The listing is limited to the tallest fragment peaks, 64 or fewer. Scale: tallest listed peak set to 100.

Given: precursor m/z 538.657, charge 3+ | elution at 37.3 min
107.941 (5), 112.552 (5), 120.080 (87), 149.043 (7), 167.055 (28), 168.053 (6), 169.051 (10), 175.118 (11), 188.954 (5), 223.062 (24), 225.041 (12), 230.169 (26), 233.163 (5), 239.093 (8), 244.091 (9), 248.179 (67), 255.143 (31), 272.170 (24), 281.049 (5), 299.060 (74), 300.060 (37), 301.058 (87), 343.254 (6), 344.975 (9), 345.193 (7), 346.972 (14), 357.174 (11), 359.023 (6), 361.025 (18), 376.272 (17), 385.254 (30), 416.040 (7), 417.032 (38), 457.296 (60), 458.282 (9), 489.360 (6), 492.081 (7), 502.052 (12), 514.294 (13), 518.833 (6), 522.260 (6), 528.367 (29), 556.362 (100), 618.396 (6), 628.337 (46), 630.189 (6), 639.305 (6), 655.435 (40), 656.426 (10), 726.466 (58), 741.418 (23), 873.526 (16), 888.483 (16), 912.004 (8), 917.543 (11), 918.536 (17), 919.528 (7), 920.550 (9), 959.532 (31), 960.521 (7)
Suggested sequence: [TMT6plex]-LNVVAFLNELPR, 0.99
Modifications: a TMT 6/10/11-plex tag on the N-terminus
Calculated mass: 1612.9504 Da
Share of listed intensity explained: 51%
Order not fixed by the main ion series: none
Matched peaks:
107.941 5 n/a
112.552 5 n/a
120.080 87 immonium F
149.043 7 n/a
167.055 28 n/a
168.053 6 n/a
169.051 10 n/a
175.118 11 y1
188.954 5 n/a
223.062 24 n/a
225.041 12 n/a
230.169 26 tag ion
233.163 5 n/a
239.093 8 n/a
244.091 9 int(NE)
248.179 67 n/a
255.143 31 y2-NH3
272.170 24 y2
281.049 5 n/a
299.060 74 n/a
300.060 37 n/a
301.058 87 n/a
343.254 6 b1
344.975 9 n/a
345.193 7 n/a
346.972 14 n/a
357.174 11 int(LNE)
359.023 6 n/a
361.025 18 n/a
376.272 17 n/a
385.254 30 y3
416.040 7 n/a
417.032 38 n/a
457.296 60 b2
458.282 9 n/a
489.360 6 n/a
492.081 7 n/a
502.052 12 n/a
514.294 13 y4
518.833 6 n/a
522.260 6 n/a
528.367 29 a3
556.362 100 b3
618.396 6 n/a
628.337 46 y5
630.189 6 n/a
639.305 6 n/a
655.435 40 b4
656.426 10 n/a
726.466 58 b5
741.418 23 y6
873.526 16 b6
888.483 16 y7
912.004 8 n/a
917.543 11 n/a
918.536 17 n/a
919.528 7 n/a
920.550 9 n/a
959.532 31 y8
960.521 7 n/a

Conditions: Source species: Gallus gallus. Recorded for this sample: strain: specific-pathogen-free chicken; material: bursa of Fabricius; fraction: 8. Peptides were produced with trypsin as the protease. Measured on Q Exactive Plus (HCD).